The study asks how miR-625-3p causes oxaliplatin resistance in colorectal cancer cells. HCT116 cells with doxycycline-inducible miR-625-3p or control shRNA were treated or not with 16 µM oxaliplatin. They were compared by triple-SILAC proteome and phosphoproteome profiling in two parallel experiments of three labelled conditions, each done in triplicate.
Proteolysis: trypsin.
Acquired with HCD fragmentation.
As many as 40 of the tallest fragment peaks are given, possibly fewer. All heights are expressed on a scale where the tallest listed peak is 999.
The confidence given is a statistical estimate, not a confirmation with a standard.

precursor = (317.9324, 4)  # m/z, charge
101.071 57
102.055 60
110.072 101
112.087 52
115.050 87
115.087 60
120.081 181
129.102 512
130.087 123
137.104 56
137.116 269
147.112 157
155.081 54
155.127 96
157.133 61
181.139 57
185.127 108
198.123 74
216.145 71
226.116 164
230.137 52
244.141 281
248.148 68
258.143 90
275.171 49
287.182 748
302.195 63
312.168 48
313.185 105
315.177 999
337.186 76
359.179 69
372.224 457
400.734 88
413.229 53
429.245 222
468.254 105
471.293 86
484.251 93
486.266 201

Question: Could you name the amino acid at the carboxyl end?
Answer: It is lysine (K).

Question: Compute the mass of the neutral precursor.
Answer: 1267.700 Da, i.e. (m/z − 1.00728) × 4.

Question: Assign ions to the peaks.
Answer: 315.177 -> b3 | 287.182 -> a3 | 129.102 -> y1-H2O | 372.224 -> y3 | 244.141 -> b2 | 429.245 -> y9++ | 147.112 -> y1 | 130.087 -> y1-NH3 | 484.251 -> int PGGGSK | 258.143 -> y2-NH3 | 400.734 -> y8++ | 115.050 -> int GG | 471.293 -> y4 | 216.145 -> a2 | 101.071 -> imm. Q | 155.081 -> int PG | 112.087 -> imm. R-NH3 | 275.171 -> y2

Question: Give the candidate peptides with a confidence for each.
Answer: RSAPGGGSKVPQK, near certain, 99%

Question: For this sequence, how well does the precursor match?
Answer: Error +0.6 ppm vs. calculated m/z 317.9322.

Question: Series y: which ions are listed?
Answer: y1, y2, y3, y4, y8 and y9.